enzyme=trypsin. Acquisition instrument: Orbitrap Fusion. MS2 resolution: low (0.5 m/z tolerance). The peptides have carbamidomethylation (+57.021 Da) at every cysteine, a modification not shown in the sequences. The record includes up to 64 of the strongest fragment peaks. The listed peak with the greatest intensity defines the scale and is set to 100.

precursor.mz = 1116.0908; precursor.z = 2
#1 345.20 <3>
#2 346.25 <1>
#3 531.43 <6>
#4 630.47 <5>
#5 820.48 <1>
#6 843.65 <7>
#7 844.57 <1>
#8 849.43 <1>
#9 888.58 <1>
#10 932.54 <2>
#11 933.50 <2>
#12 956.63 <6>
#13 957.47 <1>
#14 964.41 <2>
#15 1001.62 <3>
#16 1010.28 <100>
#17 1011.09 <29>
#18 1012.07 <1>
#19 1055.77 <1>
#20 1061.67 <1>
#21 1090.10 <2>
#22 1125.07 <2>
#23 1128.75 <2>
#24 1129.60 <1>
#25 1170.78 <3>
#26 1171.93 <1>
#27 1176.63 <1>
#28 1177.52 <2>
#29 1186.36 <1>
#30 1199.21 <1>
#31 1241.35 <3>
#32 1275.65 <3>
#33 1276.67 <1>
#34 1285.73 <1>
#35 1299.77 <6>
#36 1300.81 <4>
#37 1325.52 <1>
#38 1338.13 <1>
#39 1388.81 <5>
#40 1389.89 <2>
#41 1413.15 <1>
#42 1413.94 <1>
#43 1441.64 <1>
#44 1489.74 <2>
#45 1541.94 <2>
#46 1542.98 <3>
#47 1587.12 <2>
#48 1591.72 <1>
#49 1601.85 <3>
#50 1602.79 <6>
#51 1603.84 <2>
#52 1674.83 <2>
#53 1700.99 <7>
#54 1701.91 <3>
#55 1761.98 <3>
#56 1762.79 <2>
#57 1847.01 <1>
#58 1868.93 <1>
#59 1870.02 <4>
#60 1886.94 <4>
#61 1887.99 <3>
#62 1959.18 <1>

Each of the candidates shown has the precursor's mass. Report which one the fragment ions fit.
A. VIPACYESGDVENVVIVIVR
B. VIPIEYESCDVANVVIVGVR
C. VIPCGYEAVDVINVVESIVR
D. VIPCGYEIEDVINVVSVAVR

Answer D: VIPCGYEIEDVINVVSVAVR.

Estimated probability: 0.99
Fragment ions:
1010.28  y18++
843.65  y8
1700.99  b15
531.43  y5
1299.77  y12
956.63  y9
1388.81  b12
630.47  y6
1870.02  b17-NH3
1886.94  b17
1300.81  y12 isotope
1601.85  b14
1170.78  y11
345.20  y3
1275.65  b11
1761.98  y16
1887.99  b17 isotope
1701.91  b15 isotope
932.54  b8
1389.89  b12 isotope
1762.79  y16 isotope
844.57  y8 isotope
1176.63  b10
1171.93  y11 isotope
1276.67  b11 isotope
957.47  y9 isotope